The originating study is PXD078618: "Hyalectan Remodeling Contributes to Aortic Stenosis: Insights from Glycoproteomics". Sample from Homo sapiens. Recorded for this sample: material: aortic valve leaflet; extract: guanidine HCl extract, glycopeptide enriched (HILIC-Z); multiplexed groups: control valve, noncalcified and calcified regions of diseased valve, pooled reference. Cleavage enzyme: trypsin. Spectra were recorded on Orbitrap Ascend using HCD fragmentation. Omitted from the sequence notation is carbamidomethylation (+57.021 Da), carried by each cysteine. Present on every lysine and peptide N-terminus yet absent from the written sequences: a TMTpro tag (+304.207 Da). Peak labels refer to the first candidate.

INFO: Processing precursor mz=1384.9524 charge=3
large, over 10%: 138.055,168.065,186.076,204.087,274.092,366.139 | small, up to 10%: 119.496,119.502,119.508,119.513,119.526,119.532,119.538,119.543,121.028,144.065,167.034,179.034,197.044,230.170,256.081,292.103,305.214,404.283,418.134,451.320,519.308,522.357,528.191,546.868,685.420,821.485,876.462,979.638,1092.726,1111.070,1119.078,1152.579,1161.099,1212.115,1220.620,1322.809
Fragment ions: y1 = 451.320; y2 = 522.357; y3 = 685.420; b1 = 404.283; b2 = 519.308; b5 = 876.462; b7 = 1152.579; HexNAc fragment = 138.055; HexNAc fragment = 144.065; HexNAc-2H2O = 168.065; HexNAc-H2O = 186.076; HexNAc = 204.087; NeuAc-H2O = 274.092; NeuAc = 292.103; HexHexNAc = 366.139; Hex2HexNAc = 528.191; Y0++ = 1119.078; Y1++ = 1220.620; cleaved tag = 305.214
Ranking: {"VDLEDFEN(HexNAc4Hex5NeuAc1)NTAYAK via the M+2 peak": 0.90}
Molecular formula: C160[13C]14H274N24[15N]4O86
Intensity explained: 83%
Cleavages seen: 7 of 13
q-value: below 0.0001
Organism: Homo sapiens
Precursor neutral mass: 4151.835 Da (M+2 peak)